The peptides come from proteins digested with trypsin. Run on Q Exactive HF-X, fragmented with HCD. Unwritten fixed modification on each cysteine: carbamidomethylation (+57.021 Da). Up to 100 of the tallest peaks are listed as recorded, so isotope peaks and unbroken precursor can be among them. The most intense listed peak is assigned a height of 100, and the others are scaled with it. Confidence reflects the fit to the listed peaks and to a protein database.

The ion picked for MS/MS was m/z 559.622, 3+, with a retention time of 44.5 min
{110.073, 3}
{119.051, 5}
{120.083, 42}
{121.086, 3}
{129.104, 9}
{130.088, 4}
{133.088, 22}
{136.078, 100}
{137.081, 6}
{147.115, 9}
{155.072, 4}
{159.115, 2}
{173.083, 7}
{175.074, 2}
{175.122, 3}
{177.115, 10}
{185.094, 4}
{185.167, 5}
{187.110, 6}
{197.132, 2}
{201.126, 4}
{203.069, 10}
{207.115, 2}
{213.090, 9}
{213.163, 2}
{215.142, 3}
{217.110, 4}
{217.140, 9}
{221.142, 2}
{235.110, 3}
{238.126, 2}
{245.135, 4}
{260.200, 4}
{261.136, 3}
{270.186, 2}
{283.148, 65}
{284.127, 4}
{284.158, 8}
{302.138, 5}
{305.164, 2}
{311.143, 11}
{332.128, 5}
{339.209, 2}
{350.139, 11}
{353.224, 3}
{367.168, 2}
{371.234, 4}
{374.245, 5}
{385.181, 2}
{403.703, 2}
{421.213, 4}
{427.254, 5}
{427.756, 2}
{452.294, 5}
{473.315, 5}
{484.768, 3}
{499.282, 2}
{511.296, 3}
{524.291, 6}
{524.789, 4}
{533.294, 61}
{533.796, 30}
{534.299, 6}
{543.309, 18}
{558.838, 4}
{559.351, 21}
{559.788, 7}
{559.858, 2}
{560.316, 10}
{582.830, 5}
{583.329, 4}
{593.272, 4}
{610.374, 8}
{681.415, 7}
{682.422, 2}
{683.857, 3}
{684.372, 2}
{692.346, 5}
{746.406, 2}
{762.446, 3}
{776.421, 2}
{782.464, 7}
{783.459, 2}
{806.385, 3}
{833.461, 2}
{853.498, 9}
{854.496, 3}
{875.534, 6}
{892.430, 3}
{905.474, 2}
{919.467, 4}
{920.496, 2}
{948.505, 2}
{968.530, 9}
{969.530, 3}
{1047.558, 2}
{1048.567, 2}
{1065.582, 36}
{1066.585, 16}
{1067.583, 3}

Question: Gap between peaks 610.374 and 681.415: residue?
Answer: A difference of 71.041 is observed; it matches alanine (A), residue mass 71.037.

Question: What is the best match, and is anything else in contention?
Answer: YFSDVPDATAHVNLK (confidence 0.99)

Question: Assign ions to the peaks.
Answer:
136.078,Y immonium
283.148,a2
533.294,y10^2
120.083,F immonium
1065.582,y10
533.796,y10^2 isotope
1066.585,y10 isotope
311.143,b2
350.139,int FSD
203.069,int SD
147.115,y1
853.498,y8
129.104,y1-H2O
213.090,int PD
968.530,y9
610.374,y5
782.464,y7
681.415,y6
137.081,Y immonium isotope
534.299,y10^2 2nd isotope
524.291,y10-H2O^2
582.830,y11^2
332.128,int FSD-H2O
302.138,int SDV
374.245,y3
427.254,y8^2
473.315,y4
130.088,y1-NH3
284.127,int PDA
260.200,y2
593.272,int PDATAH
583.329,y11^2 isotope
524.789,y10-H2O^2 isotope
185.094,int PD-CO
484.768,y9^2
1067.583,y10 2nd isotope
854.496,y8 isotope
969.530,y9 isotope
235.110,int FS
683.857,y13^2
121.086,F immonium isotope
110.073,H immonium
427.756,y8^2 isotope
207.115,int FS-CO
175.074,int SD-CO
682.422,y6 isotope
197.132,int VP

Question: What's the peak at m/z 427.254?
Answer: The identity of the m/z 427.254 peak is y8^2: the last 8 residues (ATAHVNLK), charge 2+.